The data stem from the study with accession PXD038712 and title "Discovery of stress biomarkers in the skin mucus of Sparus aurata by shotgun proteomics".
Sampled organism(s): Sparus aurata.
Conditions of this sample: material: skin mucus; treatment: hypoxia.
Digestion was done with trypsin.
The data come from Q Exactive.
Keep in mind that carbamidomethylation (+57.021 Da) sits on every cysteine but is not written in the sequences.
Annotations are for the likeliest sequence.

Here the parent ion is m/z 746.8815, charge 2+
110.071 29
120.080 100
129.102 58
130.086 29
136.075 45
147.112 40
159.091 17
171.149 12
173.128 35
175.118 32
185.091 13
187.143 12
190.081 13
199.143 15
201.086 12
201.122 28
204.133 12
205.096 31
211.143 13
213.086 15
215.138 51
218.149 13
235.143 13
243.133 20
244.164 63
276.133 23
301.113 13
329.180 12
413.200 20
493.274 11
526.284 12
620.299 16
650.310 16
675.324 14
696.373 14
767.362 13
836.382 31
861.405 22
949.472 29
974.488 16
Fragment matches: 147.11 (y1 +K) | 650.31 (y6) | 836.38 (y7 +W) | 949.47 (y8 +I) | 201.12 (b2 +SL) | 129.10 (y1-H2O) | 130.09 (y1-NH3) | 413.20 (b4-H2O) | 526.28 (b5-H2O) | 173.13 (a2) | 159.09 (immonium W)
Proposed sequence: SLETIIWSSQNSK
Confidence: probable
Mods: none; Chemical formula: C65H105N17O23; Calculated monoisotopic mass: 1491.7569 Da; Precursor error: -5.7 ppm; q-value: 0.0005; Protein: Ephrin-B1 (EFNB1, A0A671YY07); Organism: Sparus aurata